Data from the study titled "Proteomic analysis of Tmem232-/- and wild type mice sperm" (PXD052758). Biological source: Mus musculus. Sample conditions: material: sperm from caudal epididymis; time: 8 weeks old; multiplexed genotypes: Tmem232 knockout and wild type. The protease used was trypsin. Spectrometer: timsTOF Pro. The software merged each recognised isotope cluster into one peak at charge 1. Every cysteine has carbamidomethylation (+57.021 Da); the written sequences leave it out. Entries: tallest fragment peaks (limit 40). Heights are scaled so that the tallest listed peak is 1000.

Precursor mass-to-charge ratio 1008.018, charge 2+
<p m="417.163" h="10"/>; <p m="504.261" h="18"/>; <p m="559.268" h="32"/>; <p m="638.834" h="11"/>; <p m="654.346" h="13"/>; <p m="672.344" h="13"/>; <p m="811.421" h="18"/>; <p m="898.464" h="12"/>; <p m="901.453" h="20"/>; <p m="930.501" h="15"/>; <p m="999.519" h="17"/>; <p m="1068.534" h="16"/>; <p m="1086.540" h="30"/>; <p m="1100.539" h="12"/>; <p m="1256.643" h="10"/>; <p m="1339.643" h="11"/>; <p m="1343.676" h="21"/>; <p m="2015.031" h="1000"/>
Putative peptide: TLSEQLSAVTSSHAVEVEK
Assignment confidence: 0.90
Alternative assignments: none found
Modifications: none | Formula: C85H143N23O33 | Monoisotopic mass: 2014.0219 Da | Share of listed intensity explained: 95% | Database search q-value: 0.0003 | Protein's organism: Mus musculus | Observed mass: 2014.021 Da | Residues whose order the peaks leave open: T1-Q5, A8-V9, T10-S11, H13-V15, E16-K19
What each peak is: y4 504.261, y7 811.421, y8 898.464, y10 1086.540, y12 1256.643, y13 1343.676, b5 559.268, b6 672.344, y10-H2O 1068.534, b6-H2O 654.346, b11-NH3 1100.539, precursor-NH3^2 999.519, precursor 2015.031